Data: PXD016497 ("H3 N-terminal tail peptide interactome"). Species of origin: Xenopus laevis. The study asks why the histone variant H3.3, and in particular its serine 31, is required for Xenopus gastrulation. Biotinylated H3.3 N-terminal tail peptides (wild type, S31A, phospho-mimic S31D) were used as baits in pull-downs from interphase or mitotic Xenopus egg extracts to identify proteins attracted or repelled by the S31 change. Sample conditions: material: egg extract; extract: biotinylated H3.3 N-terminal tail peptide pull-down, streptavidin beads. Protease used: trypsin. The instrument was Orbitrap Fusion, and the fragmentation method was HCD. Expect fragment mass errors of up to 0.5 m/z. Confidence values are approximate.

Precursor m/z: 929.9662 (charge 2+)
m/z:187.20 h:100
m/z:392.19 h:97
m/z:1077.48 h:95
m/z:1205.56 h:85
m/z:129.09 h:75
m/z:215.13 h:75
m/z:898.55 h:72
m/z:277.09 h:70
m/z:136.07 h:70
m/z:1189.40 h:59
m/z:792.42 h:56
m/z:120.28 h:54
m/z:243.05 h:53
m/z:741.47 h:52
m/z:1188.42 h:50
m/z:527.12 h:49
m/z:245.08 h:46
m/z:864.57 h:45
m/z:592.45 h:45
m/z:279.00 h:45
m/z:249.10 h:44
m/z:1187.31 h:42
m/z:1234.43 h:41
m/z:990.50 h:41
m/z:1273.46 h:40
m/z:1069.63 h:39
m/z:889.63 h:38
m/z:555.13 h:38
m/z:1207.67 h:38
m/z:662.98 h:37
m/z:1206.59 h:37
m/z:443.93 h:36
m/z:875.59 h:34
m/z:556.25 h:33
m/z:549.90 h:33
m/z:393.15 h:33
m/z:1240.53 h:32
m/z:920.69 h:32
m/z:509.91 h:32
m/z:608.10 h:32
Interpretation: FEDYVQSVDIAAFNKI
Estimated probability: 99%
Modified residues: none
Elemental formula: C86H127N19O27
Theoretical neutral mass: 1857.9149 Da
Error: +1.6 ppm
Cleavages seen: 8 of 15
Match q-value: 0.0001
Observed mass: 1857.918 Da
Order not fixed by the main ion series: F1-E2, V8-A11, A12-K15
Assigned peaks:
136.07: immonium Y
249.10: a2
277.09: b2
392.19: b3
393.15: b3 iso1
555.13: b4
592.45: y5
864.57: b15++
920.69: prec-H2O++
990.50: y9
1077.48: y10
1205.56: y11
1206.59: y11 iso1